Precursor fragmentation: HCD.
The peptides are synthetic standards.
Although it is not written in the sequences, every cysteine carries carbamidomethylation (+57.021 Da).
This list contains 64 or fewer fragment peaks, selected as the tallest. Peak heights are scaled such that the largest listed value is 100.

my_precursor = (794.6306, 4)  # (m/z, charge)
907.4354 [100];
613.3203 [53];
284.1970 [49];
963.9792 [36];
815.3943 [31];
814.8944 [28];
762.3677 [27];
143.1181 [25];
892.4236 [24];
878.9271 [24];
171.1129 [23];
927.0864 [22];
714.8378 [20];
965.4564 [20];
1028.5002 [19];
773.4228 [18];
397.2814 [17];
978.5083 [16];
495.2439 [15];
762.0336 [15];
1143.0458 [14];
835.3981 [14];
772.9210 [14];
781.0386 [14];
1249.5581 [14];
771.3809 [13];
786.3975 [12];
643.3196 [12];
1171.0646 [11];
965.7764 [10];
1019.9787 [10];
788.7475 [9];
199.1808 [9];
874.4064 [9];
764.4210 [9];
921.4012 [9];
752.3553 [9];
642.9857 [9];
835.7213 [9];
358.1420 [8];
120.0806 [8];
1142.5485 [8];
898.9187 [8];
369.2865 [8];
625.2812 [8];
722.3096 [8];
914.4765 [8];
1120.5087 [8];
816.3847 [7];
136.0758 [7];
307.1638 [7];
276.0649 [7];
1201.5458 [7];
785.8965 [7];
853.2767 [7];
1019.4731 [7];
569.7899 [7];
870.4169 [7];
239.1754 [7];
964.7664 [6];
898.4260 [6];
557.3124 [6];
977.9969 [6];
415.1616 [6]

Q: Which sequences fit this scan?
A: AVLICDYGPMELGQSLWEAEGKDPGHFR
Assignment confidence: very high
Alternative assignments: none

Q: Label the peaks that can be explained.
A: 120.08 (immonium F); 136.08 (immonium Y); 143.12 (a2); 171.11 (b2); 276.06 (internal CD); 284.20 (b3); 307.16 (y5^2+); 358.14 (internal PME); 369.29 (a4); 397.28 (b4); 415.16 (internal GPME); 557.31 (b5); 613.32 (y5); 642.99 (y17^3+); 643.32 (y17^3+ isotope); 714.84 (y12^2+); 762.03 (y20^3+); 762.37 (y13-H2O^2+); 771.38 (y13^2+); 781.04 (y21^3+); 814.89 (y14^2+); 815.39 (y14^2+ isotope); 835.40 (b7); 870.42 (y15-NH3^2+); 874.41 (b8-H2O); 878.93 (y15^2+); 892.42 (b8); 898.43 (y16-H2O^2+); 898.92 (y16-NH3^2+); 907.44 (y16^2+); 927.09 (y24^3+); 963.98 (y17^2+); 964.77 (y25^3+); 1019.98 (y18-NH3^2+); 1028.50 (y18^2+); 1120.51 (b10); 1142.55 (y20^2+); 1143.05 (y20^2+ isotope); 1171.06 (y21^2+); 1249.56 (b11)

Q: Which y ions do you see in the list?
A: y5, y12, y13, y14, y15, y16, y17, y18, y20, y21, y24 and y25.

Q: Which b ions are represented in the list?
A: b2, b3, b4, b5, b7, b8, b10 and b11.

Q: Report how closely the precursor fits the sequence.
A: Theory gives m/z 794.6298; the error is then +0.9 ppm.